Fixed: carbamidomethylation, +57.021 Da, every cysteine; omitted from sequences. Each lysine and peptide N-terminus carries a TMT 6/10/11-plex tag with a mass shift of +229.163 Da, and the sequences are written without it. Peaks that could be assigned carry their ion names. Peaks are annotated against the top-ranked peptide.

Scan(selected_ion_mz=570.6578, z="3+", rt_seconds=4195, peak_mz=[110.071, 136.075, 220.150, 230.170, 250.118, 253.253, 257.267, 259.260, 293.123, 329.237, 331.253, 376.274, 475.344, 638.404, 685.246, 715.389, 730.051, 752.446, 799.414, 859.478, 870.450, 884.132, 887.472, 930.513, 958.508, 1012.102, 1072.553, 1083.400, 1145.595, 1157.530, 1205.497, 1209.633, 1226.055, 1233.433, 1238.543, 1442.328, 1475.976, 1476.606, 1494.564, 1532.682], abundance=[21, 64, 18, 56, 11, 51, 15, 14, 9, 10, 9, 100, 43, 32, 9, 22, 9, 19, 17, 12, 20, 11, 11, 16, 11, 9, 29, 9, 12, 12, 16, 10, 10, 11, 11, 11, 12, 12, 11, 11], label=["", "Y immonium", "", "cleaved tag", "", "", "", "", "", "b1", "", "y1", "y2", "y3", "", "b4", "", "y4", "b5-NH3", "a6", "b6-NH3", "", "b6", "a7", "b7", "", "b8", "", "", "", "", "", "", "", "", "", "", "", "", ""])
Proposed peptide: VRDDTAANYVK
Est. probability: 99%
Theoretical neutral mass: 1708.9514 Da
Error: +0.1 ppm
Intensity explained: 58%
Backbone bonds with an ion: 7 of 10
Protein: Vitelline membrane outer layer 1-like protein (MGAL_10B064031, A0A8B6E1P9)
Residues: 132-142
Taxon: Mytilus galloprovincialis
Neutral mass: 1708.952 Da

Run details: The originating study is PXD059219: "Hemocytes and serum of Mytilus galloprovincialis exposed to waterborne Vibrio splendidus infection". The biological material was derived from Mytilus galloprovincialis. Protein digestion was performed with trypsin. Data were collected on LTQ Orbitrap Elite.